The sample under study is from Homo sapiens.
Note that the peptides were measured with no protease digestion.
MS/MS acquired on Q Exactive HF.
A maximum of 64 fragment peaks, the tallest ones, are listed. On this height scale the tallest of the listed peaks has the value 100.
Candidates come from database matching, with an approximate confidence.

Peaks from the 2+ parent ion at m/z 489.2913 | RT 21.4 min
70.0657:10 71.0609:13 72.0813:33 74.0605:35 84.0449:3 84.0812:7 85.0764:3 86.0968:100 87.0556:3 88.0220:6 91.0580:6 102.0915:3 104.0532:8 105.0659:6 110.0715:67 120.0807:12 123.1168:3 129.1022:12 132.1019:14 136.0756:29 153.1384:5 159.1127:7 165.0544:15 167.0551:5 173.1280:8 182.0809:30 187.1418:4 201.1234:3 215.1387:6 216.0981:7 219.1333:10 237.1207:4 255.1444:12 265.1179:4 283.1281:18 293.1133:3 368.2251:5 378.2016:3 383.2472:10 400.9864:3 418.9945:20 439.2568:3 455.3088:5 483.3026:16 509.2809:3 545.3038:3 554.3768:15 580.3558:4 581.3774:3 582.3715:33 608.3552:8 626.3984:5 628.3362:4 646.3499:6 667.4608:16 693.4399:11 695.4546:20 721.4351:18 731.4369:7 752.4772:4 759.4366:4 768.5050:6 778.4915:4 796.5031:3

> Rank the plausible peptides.
ARAALVLTY
ID confidence: 0.99

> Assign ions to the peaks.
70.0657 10 ?
71.0609 13 ?
72.0813 33 imm V
74.0605 35 imm T
84.0449 3 ?
84.0812 7 ?
85.0764 3 ?
86.0968 100 imm L/I
87.0556 3 ?
88.0220 6 ?
91.0580 6 ?
102.0915 3 ?
104.0532 8 ?
105.0659 6 ?
110.0715 67 ?
120.0807 12 ?
123.1168 3 ?
129.1022 12 ?
132.1019 14 ?
136.0756 29 imm Y
153.1384 5 ?
159.1127 7 ?
165.0544 15 ?
167.0551 5 ?
173.1280 8 ?
182.0809 30 y1+
187.1418 4 ?
201.1234 3 ?
215.1387 6 ?
216.0981 7 ?
219.1333 10 ?
237.1207 4 ?
255.1444 12 ?
265.1179 4 y2-H2O+
283.1281 18 y2+
293.1133 3 ?
368.2251 5 ?
378.2016 3 y3-H2O+
383.2472 10 ?
400.9864 3 ?
418.9945 20 ?
439.2568 3 ?
455.3088 5 a5+
483.3026 16 b5+
509.2809 3 ?
545.3038 3 ?
554.3768 15 a6+
580.3558 4 ?
581.3774 3 ?
582.3715 33 b6+
608.3552 8 ?
626.3984 5 ?
628.3362 4 ?
646.3499 6 ?
667.4608 16 a7+
693.4399 11 ?
695.4546 20 b7+
721.4351 18 ?
731.4369 7 ?
752.4772 4 ?
759.4366 4 ?
768.5050 6 a8+
778.4915 4 b8-H2O+
796.5031 3 b8+

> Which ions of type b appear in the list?
b5, b6, b7 and b8.

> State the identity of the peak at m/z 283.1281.
Assignment for m/z 283.1281: y2+, i.e. the last 2 residues (TY), charge 1+.

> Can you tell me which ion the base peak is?
m/z 86.0968, ion imm L/I, the immonium ion of leucine or isoleucine.

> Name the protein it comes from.
Extracellular matrix protein 1 (ECM1, Q16610), residues 5 to 13.